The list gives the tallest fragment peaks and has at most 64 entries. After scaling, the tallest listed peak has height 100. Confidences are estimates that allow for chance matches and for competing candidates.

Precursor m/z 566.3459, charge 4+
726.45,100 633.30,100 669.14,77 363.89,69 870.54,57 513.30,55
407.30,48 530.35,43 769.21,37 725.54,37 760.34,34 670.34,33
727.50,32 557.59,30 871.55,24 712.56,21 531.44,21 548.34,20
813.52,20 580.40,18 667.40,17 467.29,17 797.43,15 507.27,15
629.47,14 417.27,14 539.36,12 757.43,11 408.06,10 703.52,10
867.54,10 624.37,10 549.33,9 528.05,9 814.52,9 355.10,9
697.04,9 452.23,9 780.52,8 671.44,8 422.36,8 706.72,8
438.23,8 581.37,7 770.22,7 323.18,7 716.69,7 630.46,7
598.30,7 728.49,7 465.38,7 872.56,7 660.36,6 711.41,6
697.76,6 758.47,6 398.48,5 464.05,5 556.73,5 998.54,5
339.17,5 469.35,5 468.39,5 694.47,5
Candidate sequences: {"RTPTTLSIKPLGAISPVLNRK": "confident, 99%"}
Chemical formula: C101H180N30O28; Theoretical neutral mass: 2261.3583 Da; Protein's organism: Mus musculus; Precursor neutral mass: 2261.354 Da; Residues whose order the peaks leave open: R1-P3, T4-L6, G12-I14, N19-K21
Assigned peaks:
| m/z | ion |
|---|---|
| 726.45 | y6 |
| 633.30 | b12++ or y12++ |
| 669.14 | b13++ or y19+++ |
| 363.89 | y6++ |
| 870.54 | b8 |
| 513.30 | b15+++ or y4-NH3 |
| 407.30 | y7++ |
| 530.35 | y4 |
| 769.21 | b15++ |
| 725.54 | b14++ |
| 727.50 | y6 13C |
| 871.55 | b8 13C |
| 548.34 | b10++ |
| 813.52 | y7 |
| 797.43 | y15++ |
| 629.47 | y5 |
| 417.27 | y3 |
| 539.36 | b5-H2O or b10-H2O++ |
| 757.43 | b7 |
| 528.05 | y10++ |
| 814.52 | y7 13C |
| 355.10 | b3 |
| 697.04 | y13++ |
| 438.23 | b4-H2O |
| 630.46 | y5 13C |
| 758.47 | b7 13C |
| 998.54 | b9 |

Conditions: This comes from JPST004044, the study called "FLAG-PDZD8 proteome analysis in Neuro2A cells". Sample species: Mus musculus. Sample conditions: strain: Neuro2A; material: cells; extract: FLAG immunoprecipitate. The sample was digested using trypsin. MS/MS acquired on LTQ Orbitrap. Fragment masses are of low resolution, good to about 0.5 m/z.